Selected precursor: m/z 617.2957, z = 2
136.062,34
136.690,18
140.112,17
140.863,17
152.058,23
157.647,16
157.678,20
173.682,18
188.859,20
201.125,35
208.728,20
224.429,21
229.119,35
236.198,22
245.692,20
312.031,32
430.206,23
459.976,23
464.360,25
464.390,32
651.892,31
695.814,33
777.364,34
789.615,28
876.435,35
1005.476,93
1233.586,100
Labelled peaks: y6 = 777.36; y7 = 876.44; y8 = 1005.48; b2 = 229.12; y7-NH3++ = 430.21; a2 = 201.13; prec = 1233.59
Call: VEEVDEEKEK (confidence 0.90)
Elemental formula: C51H84N12O23
Monoisotopic mass: 1232.5772 Da
Error: -0.3 ppm
Measured neutral mass: 1232.577 Da
Residues whose order the peaks leave open: V1-E2, D5-K10

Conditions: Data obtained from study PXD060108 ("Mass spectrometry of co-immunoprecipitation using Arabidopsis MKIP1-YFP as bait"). Taxon: Arabidopsis thaliana. The sample: strain: Col-0; extract: anti-YFP co-immunoprecipitate. Proteolysis was carried out with trypsin. Note that the instrument was Q Exactive. Fragment peaks have been charge-reduced to 1+ wherever their charge could be determined.